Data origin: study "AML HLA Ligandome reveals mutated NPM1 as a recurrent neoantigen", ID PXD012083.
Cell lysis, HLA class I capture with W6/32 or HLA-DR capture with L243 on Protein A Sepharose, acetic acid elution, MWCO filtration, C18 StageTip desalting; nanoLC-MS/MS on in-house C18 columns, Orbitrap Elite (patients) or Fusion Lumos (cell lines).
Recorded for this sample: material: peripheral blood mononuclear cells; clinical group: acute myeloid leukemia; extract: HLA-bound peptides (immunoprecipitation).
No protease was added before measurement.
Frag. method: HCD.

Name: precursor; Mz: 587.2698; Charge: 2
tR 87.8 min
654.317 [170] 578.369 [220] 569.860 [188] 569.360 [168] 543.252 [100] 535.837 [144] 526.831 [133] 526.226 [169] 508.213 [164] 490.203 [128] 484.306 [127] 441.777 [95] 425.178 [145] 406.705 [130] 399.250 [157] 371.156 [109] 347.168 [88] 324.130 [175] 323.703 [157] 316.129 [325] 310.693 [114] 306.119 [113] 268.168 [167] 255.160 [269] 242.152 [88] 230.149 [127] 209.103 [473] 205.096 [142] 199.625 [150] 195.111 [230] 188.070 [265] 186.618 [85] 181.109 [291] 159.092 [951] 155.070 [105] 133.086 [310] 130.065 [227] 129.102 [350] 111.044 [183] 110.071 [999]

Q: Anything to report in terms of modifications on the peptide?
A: No modifications to list.

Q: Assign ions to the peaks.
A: 110.071 immonium H, 159.092 immonium W, 181.109 a2+, 205.096 y1+, 209.103 b2+, 230.149 int(TK), 306.119 b3-H2O+, 316.129 y2-H2O+, 324.130 b3+, 425.178 b4+, 508.213 b5-H2O+, 526.226 b5+, 654.317 b6+

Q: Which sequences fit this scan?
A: HADTTKWEW
Posterior probability: 0.99

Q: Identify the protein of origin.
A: Splicing factor 3B subunit 5 (SF3B5, Q9BWJ5), residues 23 to 31.

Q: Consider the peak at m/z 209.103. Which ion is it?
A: m/z 209.103 is due to b2+, that is, the first 2 residues (HA), charge 1+.

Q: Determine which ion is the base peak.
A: m/z 110.071 is immonium H: the immonium ion of histidine.